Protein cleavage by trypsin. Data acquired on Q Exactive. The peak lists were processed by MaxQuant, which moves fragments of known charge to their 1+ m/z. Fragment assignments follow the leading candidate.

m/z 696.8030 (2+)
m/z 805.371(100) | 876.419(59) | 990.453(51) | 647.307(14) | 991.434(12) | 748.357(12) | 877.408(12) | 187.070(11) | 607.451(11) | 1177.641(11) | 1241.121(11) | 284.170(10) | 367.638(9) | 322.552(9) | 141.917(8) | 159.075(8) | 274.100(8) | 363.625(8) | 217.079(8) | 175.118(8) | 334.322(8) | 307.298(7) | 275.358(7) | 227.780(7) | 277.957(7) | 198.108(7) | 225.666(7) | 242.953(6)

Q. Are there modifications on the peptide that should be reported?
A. No reportable modification.

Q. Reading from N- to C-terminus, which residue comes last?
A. R = arginine.

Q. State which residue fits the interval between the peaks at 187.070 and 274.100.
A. Difference 87.030, in line with serine (S) (residue mass 87.032).

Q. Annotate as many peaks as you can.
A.
a2	159.08
y1	175.12
b2	187.07
internal-ES	217.08
b3	274.10
y5	647.31
y6	748.36
y7	805.37
y8	876.42
y9	990.45

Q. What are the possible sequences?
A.
1. GESENAGTNQETR	0.99

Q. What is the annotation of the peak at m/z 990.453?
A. m/z 990.453, ion y9, the last 9 residues (NAGTNQETR), charge 1+.

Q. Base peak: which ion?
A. The peak at m/z 805.371 is the ion y7, which here means the last 7 residues (GTNQETR), charge 1+.

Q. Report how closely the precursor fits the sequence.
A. +0.1 ppm, based on a calculated m/z of 696.8029.

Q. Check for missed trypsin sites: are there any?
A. The peptide contains none.